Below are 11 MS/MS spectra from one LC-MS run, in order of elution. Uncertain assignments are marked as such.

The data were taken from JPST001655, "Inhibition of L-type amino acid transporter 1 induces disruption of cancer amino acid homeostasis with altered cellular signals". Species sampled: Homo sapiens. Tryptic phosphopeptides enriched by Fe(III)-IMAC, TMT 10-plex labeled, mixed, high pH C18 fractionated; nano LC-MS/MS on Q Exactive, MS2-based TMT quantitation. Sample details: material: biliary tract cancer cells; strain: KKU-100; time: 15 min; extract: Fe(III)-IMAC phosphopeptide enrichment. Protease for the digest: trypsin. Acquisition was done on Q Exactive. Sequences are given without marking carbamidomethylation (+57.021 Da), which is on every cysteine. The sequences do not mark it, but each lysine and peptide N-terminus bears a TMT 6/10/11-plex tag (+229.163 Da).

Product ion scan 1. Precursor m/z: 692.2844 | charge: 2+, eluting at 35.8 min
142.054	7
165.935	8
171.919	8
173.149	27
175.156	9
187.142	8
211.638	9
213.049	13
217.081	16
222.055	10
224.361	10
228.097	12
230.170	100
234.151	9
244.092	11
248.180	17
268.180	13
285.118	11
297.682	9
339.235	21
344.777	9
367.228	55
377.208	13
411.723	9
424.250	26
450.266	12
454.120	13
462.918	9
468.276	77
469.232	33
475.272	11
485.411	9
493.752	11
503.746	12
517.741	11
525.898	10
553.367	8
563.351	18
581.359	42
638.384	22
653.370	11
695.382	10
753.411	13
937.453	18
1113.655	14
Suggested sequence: HTLGDS[Phospho]DNES
Estimated probability: 98%
Other possibilities: none found
Marked peaks:
217.081,y2-H2O+
230.170,tag ion
244.092,int. NE
339.235,a1+
367.228,b1+
377.208,b5++
411.723,b6-H3PO4++
450.266,b2-H2O+
468.276,b2+
469.232,b7-H3PO4++
553.367,a3+
563.351,b3-H2O+
581.359,b3+
638.384,b4+
753.411,b5+
937.453,b7-H3PO4+

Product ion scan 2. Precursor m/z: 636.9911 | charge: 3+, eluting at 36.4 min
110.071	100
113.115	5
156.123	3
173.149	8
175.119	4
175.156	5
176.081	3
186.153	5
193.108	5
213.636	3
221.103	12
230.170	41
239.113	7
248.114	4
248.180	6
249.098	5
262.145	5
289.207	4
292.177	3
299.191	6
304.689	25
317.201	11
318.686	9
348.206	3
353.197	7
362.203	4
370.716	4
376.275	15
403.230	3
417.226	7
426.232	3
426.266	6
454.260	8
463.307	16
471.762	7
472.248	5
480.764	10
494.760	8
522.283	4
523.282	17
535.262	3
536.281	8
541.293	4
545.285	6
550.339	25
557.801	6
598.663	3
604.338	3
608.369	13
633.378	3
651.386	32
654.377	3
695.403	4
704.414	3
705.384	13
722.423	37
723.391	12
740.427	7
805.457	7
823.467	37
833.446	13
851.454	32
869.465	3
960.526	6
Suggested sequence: SHSLS[Phospho]QHTATSSK
Estimated probability: 55%
Other possibilities: SHS[Phospho]LSQHTATSSK 40%
These differ only in where the modification sits.
Marked peaks (first sequence):
110.071,Imm-H
221.103,int. HT-H2O
230.170,tag ion
239.113,int. HT
262.145,b3-H2O++
289.207,a1+
317.201,b1+
318.686,b4-H2O++
362.203,b5-H3PO4++
376.275,y1+
403.230,y6-H2O++
426.232,b6-H3PO4++
426.266,a2+
454.260,b2+
463.307,y2+
471.762,y7-H2O++
480.764,y7++
494.760,b7-H3PO4++
523.282,b3-H2O+
536.281,y8-NH3++
541.293,b3+
545.285,b8-H3PO4++
550.339,y3+
633.378,y4-H2O+
651.386,y4+
654.377,b4+
704.414,y5-H2O+
722.423,y5+
723.391,b5-H3PO4+
805.457,y6-H2O+
823.467,y6+
851.454,b6-H3PO4+
960.526,y7+

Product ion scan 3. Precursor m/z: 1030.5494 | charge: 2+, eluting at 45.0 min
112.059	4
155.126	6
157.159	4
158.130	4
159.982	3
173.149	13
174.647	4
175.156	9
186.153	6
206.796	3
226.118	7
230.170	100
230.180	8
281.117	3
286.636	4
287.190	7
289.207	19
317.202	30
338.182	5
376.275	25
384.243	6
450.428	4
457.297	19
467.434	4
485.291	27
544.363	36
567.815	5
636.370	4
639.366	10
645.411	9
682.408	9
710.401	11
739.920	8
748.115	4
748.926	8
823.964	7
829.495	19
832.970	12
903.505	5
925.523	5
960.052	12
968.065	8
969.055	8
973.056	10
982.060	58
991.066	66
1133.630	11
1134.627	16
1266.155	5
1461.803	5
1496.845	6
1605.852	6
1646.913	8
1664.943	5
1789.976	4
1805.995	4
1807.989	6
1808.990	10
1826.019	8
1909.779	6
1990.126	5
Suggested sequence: SPAPGAPTRS[Phospho]PSTPAK
Estimated probability: 85%
Other possibilities: SPAPGAPT[Phospho]RSPSTPAK 10%
These differ only in where the modification sits.
Marked peaks (first sequence):
226.118,int. APG
230.170,tag ion
289.207,a1+
317.202,b1+
376.275,y1+
457.297,a3+
485.291,b3+
544.363,y3+
639.366,b5+
645.411,y4+
682.408,a6+
710.401,b6+
829.495,y6+
1133.630,b10-H3PO4+

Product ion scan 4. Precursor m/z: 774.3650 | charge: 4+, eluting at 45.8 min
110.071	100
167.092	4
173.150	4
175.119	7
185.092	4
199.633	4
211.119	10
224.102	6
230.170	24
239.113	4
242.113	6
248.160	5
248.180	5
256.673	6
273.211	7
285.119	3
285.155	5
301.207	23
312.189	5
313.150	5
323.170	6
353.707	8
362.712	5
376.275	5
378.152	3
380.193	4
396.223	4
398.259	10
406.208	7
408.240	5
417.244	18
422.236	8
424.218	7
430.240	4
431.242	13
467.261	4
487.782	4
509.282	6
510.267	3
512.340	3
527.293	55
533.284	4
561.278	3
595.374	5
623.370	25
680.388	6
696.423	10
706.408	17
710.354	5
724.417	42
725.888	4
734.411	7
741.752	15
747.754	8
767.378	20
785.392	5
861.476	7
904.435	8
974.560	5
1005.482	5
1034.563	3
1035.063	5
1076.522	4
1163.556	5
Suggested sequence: APPQTHLPSGASSGTGSASATHGGGS[Phospho]PPGTR
Estimated probability: 90%
Other possibilities: none found
Marked peaks:
110.071,Imm-H
175.119,y1+
185.092,int. PS
211.119,int. TH-CO
224.102,int. PSG-H2O
230.170,tag ion
239.113,int. TH
242.113,int. PSG
273.211,a1+
301.207,b1+
313.150,int. PSGA
323.170,int. PPQ
398.259,b2+
422.236,b6-H2O++
424.218,int. PPQT
430.240,y4+
431.242,b6++
487.782,b7++
509.282,y5-H2O+
510.267,y5-NH3+
527.293,y5+
561.278,int. PPQTH
595.374,a4+
623.370,b4+
696.423,a5+
706.408,b5-H2O+
710.354,y8-H3PO4+
724.417,b5+
767.378,y9-H3PO4+
861.476,b6+
904.435,y10-H3PO4+
974.560,b7+
1005.482,y11-H3PO4+
1076.522,y12-H3PO4+
1163.556,y13-H3PO4+

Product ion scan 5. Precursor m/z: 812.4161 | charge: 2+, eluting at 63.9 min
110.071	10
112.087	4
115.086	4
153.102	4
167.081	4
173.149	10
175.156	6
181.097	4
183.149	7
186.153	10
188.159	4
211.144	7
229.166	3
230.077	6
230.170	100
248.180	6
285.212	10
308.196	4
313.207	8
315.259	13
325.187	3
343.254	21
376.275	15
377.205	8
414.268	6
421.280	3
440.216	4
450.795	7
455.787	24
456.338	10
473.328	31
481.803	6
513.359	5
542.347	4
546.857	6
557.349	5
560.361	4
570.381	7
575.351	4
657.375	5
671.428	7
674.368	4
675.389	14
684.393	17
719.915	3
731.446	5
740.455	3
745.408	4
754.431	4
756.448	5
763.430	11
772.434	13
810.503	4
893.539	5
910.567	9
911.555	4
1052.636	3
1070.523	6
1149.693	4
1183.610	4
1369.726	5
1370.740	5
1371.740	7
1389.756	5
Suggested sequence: LLGGTRT[Phospho]PINDAS
Estimated probability: 90%
Other possibilities: LLGGTRTPINDAS[Phospho] 5%
These differ only in where the modification sits.
Marked peaks (first sequence):
112.087,Imm-R-NH3
230.170,tag ion
315.259,a1+
325.187,int. PIN
343.254,b1+
414.268,b6++
440.216,int. PIND
455.787,b7-H3PO4++
456.338,b2+
513.359,b3+
570.381,b4+
671.428,b5+
675.389,b11-H3PO4++
763.430,precursor-H3PO4++
810.503,b6-NH3+
910.567,b7-H3PO4+
1070.523,y11-H3PO4+
1183.610,y12-H3PO4+

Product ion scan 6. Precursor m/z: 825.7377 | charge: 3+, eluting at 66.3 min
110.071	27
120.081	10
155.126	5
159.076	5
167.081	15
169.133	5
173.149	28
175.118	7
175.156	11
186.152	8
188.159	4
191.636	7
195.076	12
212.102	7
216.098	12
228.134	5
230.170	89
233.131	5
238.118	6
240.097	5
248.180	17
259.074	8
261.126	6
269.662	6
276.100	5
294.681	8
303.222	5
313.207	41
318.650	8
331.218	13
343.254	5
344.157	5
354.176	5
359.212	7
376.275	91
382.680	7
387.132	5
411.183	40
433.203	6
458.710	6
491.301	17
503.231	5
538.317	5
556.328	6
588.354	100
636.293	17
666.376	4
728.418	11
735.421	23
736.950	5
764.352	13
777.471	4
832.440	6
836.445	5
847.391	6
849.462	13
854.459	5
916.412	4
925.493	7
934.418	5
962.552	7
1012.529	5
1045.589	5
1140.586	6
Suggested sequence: T[Phospho]PQQTSASQQM[Oxidation]LNFPDK
Estimated probability: 99%
Other possibilities: none found
Marked peaks:
120.081,Imm-F
159.076,int. SA
216.098,int. SQ
228.134,int. LN
230.170,tag ion
233.131,int. M[Oxidation]L-CO
261.126,int. M[Oxidation]L
276.100,int. QM[Oxidation]
294.681,y3++
344.157,int. SQQ
354.176,int. PQQ
359.212,y4-H2O++
376.275,y1+
411.183,b1+
491.301,y2+
538.317,b3-H3PO4+
588.354,y3+
636.293,b3+
666.376,b4-H3PO4+
735.421,y4+
764.352,b4+
832.440,y5-NH3+
847.391,b5-H2O+
849.462,y5+
854.459,b6-H3PO4+
925.493,b7-H3PO4+
934.418,b6-H2O+
962.552,y6+
1012.529,b8-H3PO4+
1045.589,y7-CH4SO+
1140.586,b9-H3PO4+

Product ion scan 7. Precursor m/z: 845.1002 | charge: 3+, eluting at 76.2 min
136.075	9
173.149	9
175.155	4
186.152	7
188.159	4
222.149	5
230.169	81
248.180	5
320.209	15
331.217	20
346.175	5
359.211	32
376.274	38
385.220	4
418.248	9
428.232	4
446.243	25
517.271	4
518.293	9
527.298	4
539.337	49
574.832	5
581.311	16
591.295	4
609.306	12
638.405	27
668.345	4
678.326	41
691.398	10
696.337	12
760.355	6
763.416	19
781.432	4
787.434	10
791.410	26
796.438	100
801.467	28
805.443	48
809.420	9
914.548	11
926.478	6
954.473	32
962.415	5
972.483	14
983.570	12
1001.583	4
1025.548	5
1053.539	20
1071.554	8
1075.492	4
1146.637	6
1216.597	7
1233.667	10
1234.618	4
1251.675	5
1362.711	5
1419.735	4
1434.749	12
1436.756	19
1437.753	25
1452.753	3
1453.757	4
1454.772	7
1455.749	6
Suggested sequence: GRLT[Phospho]PSPDIIVLSDNEASSPR
Estimated probability: 85%
Other possibilities: none found
Marked peaks:
222.149,b2++
230.169,tag ion
320.209,b4-H3PO4++
517.271,y5+
518.293,b8-H3PO4++
574.832,b9-H3PO4++
760.355,y7+
962.415,y9+
1075.492,y10+

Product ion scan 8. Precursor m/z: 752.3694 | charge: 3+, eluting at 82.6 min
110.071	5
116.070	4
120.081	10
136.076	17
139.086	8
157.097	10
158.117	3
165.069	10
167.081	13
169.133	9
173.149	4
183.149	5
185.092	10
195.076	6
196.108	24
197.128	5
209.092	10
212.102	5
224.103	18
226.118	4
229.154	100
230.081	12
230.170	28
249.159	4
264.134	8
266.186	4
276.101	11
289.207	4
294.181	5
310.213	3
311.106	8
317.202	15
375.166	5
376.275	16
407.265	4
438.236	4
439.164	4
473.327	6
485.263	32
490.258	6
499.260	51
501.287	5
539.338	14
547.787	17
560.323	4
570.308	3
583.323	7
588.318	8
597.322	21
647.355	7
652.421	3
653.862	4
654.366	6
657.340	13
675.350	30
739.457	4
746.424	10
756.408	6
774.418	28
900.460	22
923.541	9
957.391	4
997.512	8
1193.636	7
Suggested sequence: SPSSSVGS[Phospho]PPVLYM[Oxidation]QPSPL
Estimated probability: 99%
Other possibilities: none found
Marked peaks:
136.076,Imm-Y
229.154,y2+
230.170,tag ion
289.207,a1+
294.181,int. PPV
310.213,int. PVL
317.202,b1+
407.265,int. PPVL
439.164,int. YM[Oxidation]Q
501.287,b3+
560.323,a4+
570.308,b4-H2O+
588.318,b4+
647.355,a5+
657.340,b5-H2O+
675.350,b5+
746.424,a6+
756.408,b6-H2O+
774.418,b6+
900.460,b8-H3PO4+
997.512,b9-H3PO4+
1193.636,b11-H3PO4+

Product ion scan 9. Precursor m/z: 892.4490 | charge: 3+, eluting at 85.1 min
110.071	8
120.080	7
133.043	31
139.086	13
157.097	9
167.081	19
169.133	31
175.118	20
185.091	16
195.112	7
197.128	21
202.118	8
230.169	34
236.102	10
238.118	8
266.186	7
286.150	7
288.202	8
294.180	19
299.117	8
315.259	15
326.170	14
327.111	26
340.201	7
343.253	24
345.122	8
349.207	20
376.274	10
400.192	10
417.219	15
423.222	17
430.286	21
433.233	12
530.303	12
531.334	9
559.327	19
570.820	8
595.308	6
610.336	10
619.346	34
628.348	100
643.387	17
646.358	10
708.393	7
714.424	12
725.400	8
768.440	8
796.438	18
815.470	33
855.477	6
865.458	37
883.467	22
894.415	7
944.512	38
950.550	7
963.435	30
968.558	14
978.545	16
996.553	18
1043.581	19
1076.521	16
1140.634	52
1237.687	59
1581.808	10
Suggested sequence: LSES[Phospho]PASLPSCPPVETALINQR
Estimated probability: 99%
Other possibilities: none found
Marked peaks:
133.043,Imm-C(cam)
157.097,int. PS-CO
167.081,int. PS-H2O
169.133,int. PV-CO
175.118,y1+
185.091,int. PS
195.112,int. PP
197.128,int. PV
230.169,tag ion
286.150,y2-NH3+
294.180,int. PPV
315.259,a1+
326.170,int. PVE
327.111,int. PSC-H2O
343.253,b1+
345.122,int. PSC
400.192,y3-NH3+
417.219,y3+
423.222,int. PPVE
430.286,b2+
530.303,y4+
531.334,a3+
559.327,b3+
570.820,y10++
595.308,int. PPVETA
610.336,y11-H2O++
619.346,y11++
628.348,b4-H3PO4+
643.387,y5+
714.424,y6+
725.400,b5-H3PO4+
796.438,b6-H3PO4+
815.470,y7+
883.467,b7-H3PO4+
894.415,b6+
944.512,y8+
963.435,b7-H2O+
996.553,b8-H3PO4+
1043.581,y9+
1076.521,b8-H2O+
1140.634,y10+
1237.687,y11+
1581.808,y14+

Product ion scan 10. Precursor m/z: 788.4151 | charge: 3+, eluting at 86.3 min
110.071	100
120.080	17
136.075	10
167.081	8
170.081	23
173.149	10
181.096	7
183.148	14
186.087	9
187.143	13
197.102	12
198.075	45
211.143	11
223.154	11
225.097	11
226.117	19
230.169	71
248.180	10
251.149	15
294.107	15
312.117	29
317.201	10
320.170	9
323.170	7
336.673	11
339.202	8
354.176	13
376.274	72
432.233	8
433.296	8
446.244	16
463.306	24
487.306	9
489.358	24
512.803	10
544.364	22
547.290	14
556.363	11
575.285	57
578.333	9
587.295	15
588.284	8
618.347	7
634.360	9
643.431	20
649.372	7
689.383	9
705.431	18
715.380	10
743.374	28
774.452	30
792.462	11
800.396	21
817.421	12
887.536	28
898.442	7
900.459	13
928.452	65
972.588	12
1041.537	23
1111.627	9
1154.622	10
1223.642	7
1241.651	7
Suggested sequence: SEEPAGQILSHLS[Phospho]SELK
Estimated probability: 98%
Other possibilities: none found
Marked peaks:
110.071,Imm-H
186.087,int. GQ
197.102,int. SH-CO
223.154,int. HL-CO
225.097,int. SH
226.117,int. PAG
230.169,tag ion
251.149,int. HL
317.201,b1+
354.176,int. PAGQ
376.274,y1+
446.244,b2+
489.358,y2+
512.803,y7-H3PO4++
547.290,a3+
575.285,b3+
705.431,y4+
715.380,a5+
743.374,b5+
774.452,y5-H3PO4+
800.396,b6+
887.536,y6-H3PO4+
900.459,a7+
928.452,b7+
1041.537,b8+
1111.627,y8-H3PO4+
1154.622,b9+
1223.642,b10-H2O+
1241.651,b10+

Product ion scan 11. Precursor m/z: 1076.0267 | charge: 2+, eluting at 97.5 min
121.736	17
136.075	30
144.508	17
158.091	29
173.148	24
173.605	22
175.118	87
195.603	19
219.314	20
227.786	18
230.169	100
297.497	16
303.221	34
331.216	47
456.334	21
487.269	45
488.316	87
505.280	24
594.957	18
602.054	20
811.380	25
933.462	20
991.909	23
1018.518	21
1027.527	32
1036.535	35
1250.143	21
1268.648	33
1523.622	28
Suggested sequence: TSSIADEGTY[Phospho]TLDSILR
Estimated probability: 35%
Other possibilities: TSSIADEGT[Phospho]YTLDSILR 30%; TSSIADEGTYT[Phospho]LDSILR 20%
These differ only in where the modification sits.
Marked peaks (first sequence):
136.075,Imm-Y
158.091,y1-NH3+
175.118,y1+
230.169,tag ion
303.221,a1+
331.216,b1+
487.269,b3-H2O+
488.316,y4+
505.280,b3+
933.462,b7+